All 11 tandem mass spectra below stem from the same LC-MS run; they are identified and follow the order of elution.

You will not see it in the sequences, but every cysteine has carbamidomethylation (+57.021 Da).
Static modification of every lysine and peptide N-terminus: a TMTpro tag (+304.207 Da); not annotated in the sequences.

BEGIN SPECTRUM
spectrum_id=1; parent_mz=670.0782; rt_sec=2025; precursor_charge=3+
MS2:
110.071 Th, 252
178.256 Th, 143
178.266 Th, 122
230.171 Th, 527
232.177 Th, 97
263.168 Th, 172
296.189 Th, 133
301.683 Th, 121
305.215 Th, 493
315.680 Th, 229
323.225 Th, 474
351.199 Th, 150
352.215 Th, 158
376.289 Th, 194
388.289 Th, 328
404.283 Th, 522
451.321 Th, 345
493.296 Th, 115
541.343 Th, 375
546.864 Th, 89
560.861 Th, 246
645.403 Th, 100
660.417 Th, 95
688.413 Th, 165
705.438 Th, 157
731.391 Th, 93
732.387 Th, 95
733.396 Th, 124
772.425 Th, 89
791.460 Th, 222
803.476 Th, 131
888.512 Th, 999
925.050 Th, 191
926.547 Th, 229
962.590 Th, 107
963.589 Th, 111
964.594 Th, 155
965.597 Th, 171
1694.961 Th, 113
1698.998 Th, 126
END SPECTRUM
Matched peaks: y5 at 888.512 | b1 at 404.283 | intact tag at 305.215 | b2 at 541.343 | immonium H at 110.071 | b4++ at 560.861 | y4 at 791.460 | a1 at 376.289 | b3 at 688.413 | a3 at 660.417
Proposed peptide: VHFKPPKNE, confident
Chemical formula: C75[13C]21H153N17[15N]6O22; Calculated monoisotopic mass: 2007.2087 Da; Precursor error: +2.0 ppm; Bond coverage: 5 of 8; Organism: Mus musculus; Observed mass: 2007.213 Da

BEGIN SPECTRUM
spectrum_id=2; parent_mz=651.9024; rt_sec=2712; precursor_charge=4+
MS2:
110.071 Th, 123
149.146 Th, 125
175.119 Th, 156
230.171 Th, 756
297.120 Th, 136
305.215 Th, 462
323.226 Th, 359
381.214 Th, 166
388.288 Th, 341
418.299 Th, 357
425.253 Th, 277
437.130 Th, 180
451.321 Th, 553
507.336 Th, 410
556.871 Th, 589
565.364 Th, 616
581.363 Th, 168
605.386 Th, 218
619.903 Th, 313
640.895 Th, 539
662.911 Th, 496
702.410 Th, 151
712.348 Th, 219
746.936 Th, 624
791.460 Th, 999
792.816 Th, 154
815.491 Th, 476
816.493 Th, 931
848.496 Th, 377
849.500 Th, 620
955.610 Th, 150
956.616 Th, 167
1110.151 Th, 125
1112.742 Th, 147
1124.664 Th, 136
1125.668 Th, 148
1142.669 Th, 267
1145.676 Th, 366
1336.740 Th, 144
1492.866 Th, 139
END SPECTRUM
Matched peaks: y4 at 791.460 | y8++ at 746.936 | y2 at 565.364 | b4++ at 556.871 | y1 at 451.321 | y6++ at 640.895 | b6++ at 662.911 | intact tag at 305.215 | b3++ at 507.336 | b1 at 418.299 | b2 at 581.363 | int. PDGK at 702.410 | b4 at 1112.742 | y8 at 1492.866
Proposed peptide: LYKVPDGKPENK, confident
Chemical formula: C95[13C]28H202N20[15N]8O31; Calculated monoisotopic mass: 2603.5793 Da; Precursor error: +0.5 ppm; Bond coverage: 8 of 11; Organism: Mus musculus; Observed mass: 2603.580 Da

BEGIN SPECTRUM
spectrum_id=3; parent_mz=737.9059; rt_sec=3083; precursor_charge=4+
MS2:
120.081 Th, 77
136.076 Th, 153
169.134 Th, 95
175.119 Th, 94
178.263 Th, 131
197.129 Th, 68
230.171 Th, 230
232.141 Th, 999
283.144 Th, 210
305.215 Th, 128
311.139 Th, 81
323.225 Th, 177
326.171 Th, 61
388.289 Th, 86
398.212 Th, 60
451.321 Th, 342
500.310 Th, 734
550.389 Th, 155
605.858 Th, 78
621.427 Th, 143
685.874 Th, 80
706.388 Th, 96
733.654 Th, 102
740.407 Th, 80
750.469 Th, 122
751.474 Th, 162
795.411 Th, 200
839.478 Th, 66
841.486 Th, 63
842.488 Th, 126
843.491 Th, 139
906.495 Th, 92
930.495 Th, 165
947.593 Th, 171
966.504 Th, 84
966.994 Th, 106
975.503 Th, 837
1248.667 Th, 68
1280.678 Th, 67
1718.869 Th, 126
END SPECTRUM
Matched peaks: y2 at 232.141 | y18++ at 975.503 | b3++ at 500.310 | y7 at 795.411 | intact tag at 305.215 | y18-NH3++ at 966.994 | p-NH3++++ at 733.654 | y1 at 175.119 | b19+++ at 906.495 | y18-H2O++ at 966.504 | y14++ at 740.407 | b6++ at 685.874 | b5++ at 605.858 | immonium F at 120.081 | y7++ at 398.212
Proposed peptide: FKDPNCVGTVLASRPHTLDGR, fairly confident
Chemical formula: C116[13C]14H212N34[15N]4O37S; Calculated monoisotopic mass: 2947.5947 Da; Precursor error: -0.1 ppm; Bond coverage: 7 of 20; Organism: Mus musculus; Observed mass: 2947.594 Da

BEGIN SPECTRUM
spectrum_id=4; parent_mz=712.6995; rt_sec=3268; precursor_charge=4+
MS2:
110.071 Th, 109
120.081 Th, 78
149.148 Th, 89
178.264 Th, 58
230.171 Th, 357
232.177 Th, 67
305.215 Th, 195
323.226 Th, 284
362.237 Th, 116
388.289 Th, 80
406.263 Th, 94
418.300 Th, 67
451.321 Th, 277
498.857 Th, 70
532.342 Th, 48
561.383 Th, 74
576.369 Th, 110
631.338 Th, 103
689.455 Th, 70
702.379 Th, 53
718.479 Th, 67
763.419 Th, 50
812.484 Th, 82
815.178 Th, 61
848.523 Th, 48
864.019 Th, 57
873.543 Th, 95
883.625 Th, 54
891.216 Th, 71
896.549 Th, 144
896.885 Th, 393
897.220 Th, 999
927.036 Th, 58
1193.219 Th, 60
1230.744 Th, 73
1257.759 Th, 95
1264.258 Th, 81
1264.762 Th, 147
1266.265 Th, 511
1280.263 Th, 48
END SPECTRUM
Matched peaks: y1 at 451.321 | intact tag at 305.215 | b3 at 576.369 | b1 at 406.263 | b11++ at 812.484 | b5++ at 561.383 | y3++ at 498.857 | b4 at 689.455 | y11++ at 864.019 | y2 at 883.625
Proposed peptide: TGLIKGSGTAEVELKK, confident
Chemical formula: C103[13C]28H227N23[15N]8O36; Calculated monoisotopic mass: 2846.7587 Da; Precursor error: +3.6 ppm; Bond coverage: 8 of 15; Organism: Mus musculus; Observed mass: 2846.769 Da

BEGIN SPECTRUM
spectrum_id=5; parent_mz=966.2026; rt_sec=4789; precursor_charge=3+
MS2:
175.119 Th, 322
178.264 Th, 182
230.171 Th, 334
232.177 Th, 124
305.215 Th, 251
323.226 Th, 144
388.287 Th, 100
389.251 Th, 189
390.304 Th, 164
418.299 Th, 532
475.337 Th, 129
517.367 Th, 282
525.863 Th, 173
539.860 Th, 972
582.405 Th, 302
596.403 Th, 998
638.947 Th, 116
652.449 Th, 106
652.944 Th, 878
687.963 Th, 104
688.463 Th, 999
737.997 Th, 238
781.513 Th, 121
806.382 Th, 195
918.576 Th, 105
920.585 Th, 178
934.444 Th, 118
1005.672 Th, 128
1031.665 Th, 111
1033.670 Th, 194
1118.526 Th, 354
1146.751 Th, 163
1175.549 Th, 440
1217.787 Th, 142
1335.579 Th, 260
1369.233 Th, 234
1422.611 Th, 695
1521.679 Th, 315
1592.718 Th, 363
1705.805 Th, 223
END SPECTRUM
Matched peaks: b7++ at 688.463 | b5++ at 596.403 | b4++ at 539.860 | b6++ at 652.944 | y12 at 1422.611 | b1 at 418.299 | y10 at 1175.549 | y14 at 1592.718 | y9 at 1118.526 | y1 at 175.119 | y13 at 1521.679 | b2 at 517.367 | y11 at 1335.579 | intact tag at 305.215 | b8++ at 737.997 | y15 at 1705.805 | y6 at 806.382 | y3 at 389.251 | a1 at 390.304 | b3++ at 475.337 | b9++ at 781.513 | y7 at 934.444
Proposed peptide: LVKEIIAVSCGPSQCQETIR, confident
Chemical formula: C112[13C]14H216N30[15N]4O38S2; Calculated monoisotopic mass: 2895.5807 Da; Precursor error: +1.8 ppm; Bond coverage: 15 of 19; Observed mass: 2895.586 Da

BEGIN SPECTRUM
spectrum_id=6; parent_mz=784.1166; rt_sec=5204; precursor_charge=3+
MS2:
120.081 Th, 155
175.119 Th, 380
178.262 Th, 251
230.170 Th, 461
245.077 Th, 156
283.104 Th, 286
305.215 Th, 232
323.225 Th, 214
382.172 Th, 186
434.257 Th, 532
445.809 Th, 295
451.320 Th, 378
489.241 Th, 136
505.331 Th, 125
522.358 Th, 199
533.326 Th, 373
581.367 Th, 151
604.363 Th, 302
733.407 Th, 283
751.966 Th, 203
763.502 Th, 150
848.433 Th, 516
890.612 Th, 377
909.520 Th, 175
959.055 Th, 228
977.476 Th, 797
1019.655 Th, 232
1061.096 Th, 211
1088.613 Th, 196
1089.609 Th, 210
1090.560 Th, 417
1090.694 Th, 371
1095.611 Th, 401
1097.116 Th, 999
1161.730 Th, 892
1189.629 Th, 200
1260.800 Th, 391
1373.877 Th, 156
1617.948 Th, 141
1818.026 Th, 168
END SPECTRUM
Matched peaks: y8 at 1161.730 | b6 at 977.476 | b1 at 434.257 | b5 at 848.433 | b7 at 1090.560 | y9 at 1260.800 | y1 at 175.119 | y5 at 890.612 | b2 at 533.326 | y7 at 1090.694 | b3 at 604.363 | y5++ at 445.809 | b4 at 733.407 | intact tag at 305.215 | y6 at 1019.655 | y15++ at 959.055 | y11++ at 751.966 | b8 at 1189.629 | b15++ at 1088.613 | y14++ at 909.520 | y14 at 1818.026 | int. ED at 245.077 | y10 at 1373.877 | y8++ at 581.367 | y12 at 1617.948 | a2 at 505.331
Proposed peptide: EVAEDELVAAEGLLKR, fairly confident
Chemical formula: C91[13C]14H178N22[15N]4O33; Calculated monoisotopic mass: 2349.3401 Da; Precursor error: -5.1 ppm; Bond coverage: 12 of 15; Organism: Mus musculus; Observed mass: 2349.328 Da

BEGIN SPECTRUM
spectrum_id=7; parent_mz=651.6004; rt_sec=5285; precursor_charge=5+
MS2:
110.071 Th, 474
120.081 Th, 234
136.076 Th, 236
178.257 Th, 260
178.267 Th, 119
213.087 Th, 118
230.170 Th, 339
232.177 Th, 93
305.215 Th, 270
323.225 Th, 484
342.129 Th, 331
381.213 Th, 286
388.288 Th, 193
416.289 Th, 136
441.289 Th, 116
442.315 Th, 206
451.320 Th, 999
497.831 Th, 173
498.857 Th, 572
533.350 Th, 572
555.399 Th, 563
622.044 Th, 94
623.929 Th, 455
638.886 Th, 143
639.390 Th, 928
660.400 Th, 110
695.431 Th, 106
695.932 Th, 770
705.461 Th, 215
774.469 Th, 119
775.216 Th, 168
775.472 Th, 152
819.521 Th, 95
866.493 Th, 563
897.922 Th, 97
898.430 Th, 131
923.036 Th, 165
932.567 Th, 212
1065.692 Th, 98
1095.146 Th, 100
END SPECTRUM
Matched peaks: y1 at 451.320 | b7++ at 639.390 | b8++ at 695.932 | b5++ at 533.350 | y3++ at 498.857 | b11++ at 866.493 | y4++ at 555.399 | immonium H at 110.071 | y5++ at 623.929 | int. PED at 342.129 | intact tag at 305.215 | immonium Y at 136.076 | y6++ at 705.461 | y10++ at 932.567 | y2++ at 442.315 | b4++ at 497.831 | b12++ at 923.036 | y5+++ at 416.289 | int. PD at 213.087 | b3++ at 441.289 | y13++ at 1095.146 | b5 at 1065.692 | y8++ at 819.521 | y10+++ at 622.044
Proposed peptide: SKGLAPDLPEDLYHLIKK, confident
Chemical formula: C126[13C]28H253N27[15N]8O39; Calculated monoisotopic mass: 3252.9592 Da; Precursor error: +2.0 ppm; Bond coverage: 13 of 17; Organism: Mus musculus; Observed mass: 3252.966 Da

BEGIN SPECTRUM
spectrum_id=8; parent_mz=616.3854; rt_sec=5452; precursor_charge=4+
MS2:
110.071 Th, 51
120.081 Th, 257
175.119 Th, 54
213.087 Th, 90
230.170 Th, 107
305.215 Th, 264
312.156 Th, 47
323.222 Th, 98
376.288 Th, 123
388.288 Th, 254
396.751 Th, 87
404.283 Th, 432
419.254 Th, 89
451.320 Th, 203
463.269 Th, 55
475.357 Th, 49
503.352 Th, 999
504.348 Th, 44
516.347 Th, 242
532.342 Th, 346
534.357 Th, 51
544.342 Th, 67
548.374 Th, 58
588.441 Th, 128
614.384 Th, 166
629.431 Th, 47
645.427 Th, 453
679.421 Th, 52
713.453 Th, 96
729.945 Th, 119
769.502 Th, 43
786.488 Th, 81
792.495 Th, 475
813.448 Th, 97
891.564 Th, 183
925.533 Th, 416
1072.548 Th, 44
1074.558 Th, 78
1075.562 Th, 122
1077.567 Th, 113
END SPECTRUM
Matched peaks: b4 at 792.495 | b3 at 645.427 | y5 at 925.533 | b2 at 532.342 | intact tag at 305.215 | immonium F at 120.081 | int. TK-H2O at 516.347 | y1 at 451.320 | b5 at 891.564 | y2 at 614.384 | y7++ at 729.945 | y3 at 713.453 | int. PD at 213.087 | b1 at 419.254 | y8++ at 786.488 | y5++ at 463.269 | y6++ at 679.421 | int. TK at 534.357 | int. PDV at 312.156 | a2 at 504.348 | b8++ at 769.502
Proposed peptide: NILFVITKPDVYK, confident
Chemical formula: C99[13C]21H195N19[15N]6O28; Calculated monoisotopic mass: 2461.5130 Da; Precursor error: -0.2 ppm; Bond coverage: 11 of 12; Organism: Mus musculus; Observed mass: 2461.512 Da

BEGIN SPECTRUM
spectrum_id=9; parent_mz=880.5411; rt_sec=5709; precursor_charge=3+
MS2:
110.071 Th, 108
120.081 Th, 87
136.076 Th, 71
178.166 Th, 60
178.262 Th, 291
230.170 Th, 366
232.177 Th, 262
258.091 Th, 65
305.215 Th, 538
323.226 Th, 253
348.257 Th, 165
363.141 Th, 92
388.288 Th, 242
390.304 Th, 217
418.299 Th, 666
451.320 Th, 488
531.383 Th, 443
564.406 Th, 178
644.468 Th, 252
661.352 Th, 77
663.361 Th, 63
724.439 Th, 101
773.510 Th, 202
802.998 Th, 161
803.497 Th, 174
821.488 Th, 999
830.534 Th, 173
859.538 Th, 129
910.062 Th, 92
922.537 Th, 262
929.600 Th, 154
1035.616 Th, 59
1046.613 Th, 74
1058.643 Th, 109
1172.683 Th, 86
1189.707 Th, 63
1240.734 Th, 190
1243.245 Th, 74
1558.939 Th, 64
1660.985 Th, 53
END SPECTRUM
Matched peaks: y4 at 821.488 | b1 at 418.299 | intact tag at 305.215 | y1 at 451.320 | b2 at 531.383 | y5 at 922.537 | b3 at 644.468 | a1 at 390.304 | b4 at 773.510 | y2 at 564.406 | b9++ isotope at 803.497 | b5 at 830.534 | b9++ at 802.998 | b6 at 929.600 | b10++ at 859.538 | b7 at 1058.643 | y3 at 724.439 | b11++ at 910.062 | b8 at 1172.683 | y13-NH3++ at 1046.613 | int. PC at 258.091 | y6 at 1035.616
Proposed peptide: LLLEGVENKLTPCLK, confident
Chemical formula: C101[13C]21H210N22[15N]6O32S; Calculated monoisotopic mass: 2638.5913 Da; Precursor error: +3.8 ppm; Bond coverage: 14 of 14; Organism: Mus musculus; Observed mass: 2638.601 Da

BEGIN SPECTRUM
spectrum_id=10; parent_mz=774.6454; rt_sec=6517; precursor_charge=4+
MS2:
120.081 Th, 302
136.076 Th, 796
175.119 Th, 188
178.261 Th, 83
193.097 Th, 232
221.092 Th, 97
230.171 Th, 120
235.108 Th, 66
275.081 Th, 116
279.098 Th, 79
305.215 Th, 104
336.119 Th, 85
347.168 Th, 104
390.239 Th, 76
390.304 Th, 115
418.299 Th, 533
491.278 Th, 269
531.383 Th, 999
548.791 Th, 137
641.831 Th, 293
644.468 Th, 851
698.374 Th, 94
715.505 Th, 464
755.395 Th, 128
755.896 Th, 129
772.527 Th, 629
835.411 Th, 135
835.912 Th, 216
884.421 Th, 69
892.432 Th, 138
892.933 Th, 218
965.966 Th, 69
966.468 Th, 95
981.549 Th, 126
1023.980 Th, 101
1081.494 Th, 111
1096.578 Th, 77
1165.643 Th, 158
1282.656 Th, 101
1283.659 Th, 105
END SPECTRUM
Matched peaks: b2 at 531.383 | b3 at 644.468 | immonium Y at 136.076 | b5 at 772.527 | b1 at 418.299 | b4 at 715.505 | immonium F at 120.081 | y8++ at 641.831 | y6++ at 491.278 | int. GY-CO at 193.097 | y12++ isotope at 892.933 | y11++ isotope at 835.912 | y1 at 175.119 | b8 at 1165.643 | y12++ at 892.432 | y7++ at 548.791 | y11++ at 835.411 | y10++ isotope at 755.896 | y10++ at 755.395 | y6 at 981.549 | int. NC at 275.081 | a1 at 390.304 | y8 isotope at 1283.659 | intact tag at 305.215 | y3 at 347.168 | y8 at 1282.656 | int. GY at 221.092 | y13++ isotope at 966.468 | y9++ at 698.374 | int. GYD at 336.119 | int. YD at 279.098 | y7 at 1096.578 | y4++ at 390.239 | y13++ at 965.966
Proposed peptide: LLLAGYDDFNCNIWDAMKGDR, confident
Chemical formula: C125[13C]14H213N31[15N]4O40S2; Calculated monoisotopic mass: 3094.5502 Da; Precursor error: +0.8 ppm; Bond coverage: 16 of 20; Organism: Mus musculus; Observed mass: 3094.552 Da

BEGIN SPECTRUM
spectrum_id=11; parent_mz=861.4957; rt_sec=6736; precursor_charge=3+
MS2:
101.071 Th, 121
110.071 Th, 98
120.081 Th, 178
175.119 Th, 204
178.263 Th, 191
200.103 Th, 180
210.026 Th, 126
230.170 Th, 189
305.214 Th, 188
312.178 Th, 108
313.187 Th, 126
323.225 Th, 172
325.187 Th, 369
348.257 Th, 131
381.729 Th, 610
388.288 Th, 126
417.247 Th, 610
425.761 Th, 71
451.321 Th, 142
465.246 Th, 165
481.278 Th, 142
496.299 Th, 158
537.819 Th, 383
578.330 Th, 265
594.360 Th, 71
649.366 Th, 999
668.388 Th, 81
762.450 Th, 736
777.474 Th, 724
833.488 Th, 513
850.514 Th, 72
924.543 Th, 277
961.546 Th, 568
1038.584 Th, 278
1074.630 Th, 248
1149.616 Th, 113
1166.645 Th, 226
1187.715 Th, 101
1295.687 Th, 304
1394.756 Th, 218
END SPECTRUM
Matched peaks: b3 at 649.366 | b4 at 762.450 | y7 at 777.474 | b6 at 961.546 | b5 at 833.488 | y11 at 1295.687 | y9 at 1038.584 | y8 at 924.543 | b2 at 578.330 | b7 at 1074.630 | y10 at 1166.645 | y12 at 1394.756 | y1 at 175.119 | intact tag at 305.214 | int. AQ at 200.103 | immonium F at 120.081 | b1 at 465.246 | y4 at 496.299 | int. LAQ at 313.187 | immonium Q at 101.071 | y10-NH3 at 1149.616 | y2 at 312.178 | b8 at 1187.715 | immonium H at 110.071
Proposed peptide: CIALAQLLVEQNFPAIAIHR at M+1, fairly confident
Chemical formula: C111[13C]7H194N30[15N]2O30S; Calculated monoisotopic mass: 2580.4535 Da; Bond coverage: 16 of 19; Observed mass: 2581.465 Da (M+1 peak)

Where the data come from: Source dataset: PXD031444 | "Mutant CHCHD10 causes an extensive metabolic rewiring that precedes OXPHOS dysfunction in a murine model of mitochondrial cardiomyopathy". The sample originates from Mus musculus. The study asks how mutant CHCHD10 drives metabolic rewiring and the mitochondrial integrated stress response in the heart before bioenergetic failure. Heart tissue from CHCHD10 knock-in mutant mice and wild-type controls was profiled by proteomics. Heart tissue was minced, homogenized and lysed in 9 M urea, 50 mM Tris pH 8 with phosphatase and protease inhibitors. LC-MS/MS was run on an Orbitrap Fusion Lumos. Sample conditions: material: heart. Cleavage enzyme: trypsin. MS2 spectra: HCD, acquired on Orbitrap Fusion Lumos.